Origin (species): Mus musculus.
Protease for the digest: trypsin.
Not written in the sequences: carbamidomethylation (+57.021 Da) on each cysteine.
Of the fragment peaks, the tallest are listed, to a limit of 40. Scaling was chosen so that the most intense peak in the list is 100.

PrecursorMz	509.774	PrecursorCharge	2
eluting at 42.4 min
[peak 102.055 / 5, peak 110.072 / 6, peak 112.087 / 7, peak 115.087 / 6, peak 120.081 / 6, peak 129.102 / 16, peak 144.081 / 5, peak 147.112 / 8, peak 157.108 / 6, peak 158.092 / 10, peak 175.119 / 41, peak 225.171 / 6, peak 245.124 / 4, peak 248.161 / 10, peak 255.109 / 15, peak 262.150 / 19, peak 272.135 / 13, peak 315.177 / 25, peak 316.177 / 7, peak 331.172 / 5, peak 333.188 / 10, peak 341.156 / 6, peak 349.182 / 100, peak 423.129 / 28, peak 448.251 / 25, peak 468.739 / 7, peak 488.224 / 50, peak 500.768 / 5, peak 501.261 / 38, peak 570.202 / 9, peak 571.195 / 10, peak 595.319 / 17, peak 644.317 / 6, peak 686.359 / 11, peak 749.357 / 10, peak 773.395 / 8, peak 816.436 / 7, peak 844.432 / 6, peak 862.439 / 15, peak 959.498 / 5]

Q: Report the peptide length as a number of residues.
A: The peptide has 8 residues.

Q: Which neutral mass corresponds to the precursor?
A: 1017.533 Da, the result of (m/z minus 1.00728) times 2.

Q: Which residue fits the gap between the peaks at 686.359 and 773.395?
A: The gap equals 87.036 and corresponds to serine (S), which has a residue mass of 87.032.

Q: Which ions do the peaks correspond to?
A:
m/z 102.055: imm(E)
m/z 112.087: imm(R-NH3)
m/z 157.108: y1-H2O
m/z 158.092: y1-NH3
m/z 175.119: y1
m/z 315.177: y3-H2O
m/z 333.188: y3
m/z 500.768: p-H2O++
m/z 501.261: p-NH3++
m/z 686.359: b5
m/z 749.357: y6
m/z 773.395: b6
m/z 816.436: a7
m/z 844.432: b7
m/z 862.439: y7

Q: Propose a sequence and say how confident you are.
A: RLWTESAR (near certain)

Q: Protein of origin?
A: Retinol dehydrogenase 13 (Rdh13, Q8CEE7), residues 308 to 315.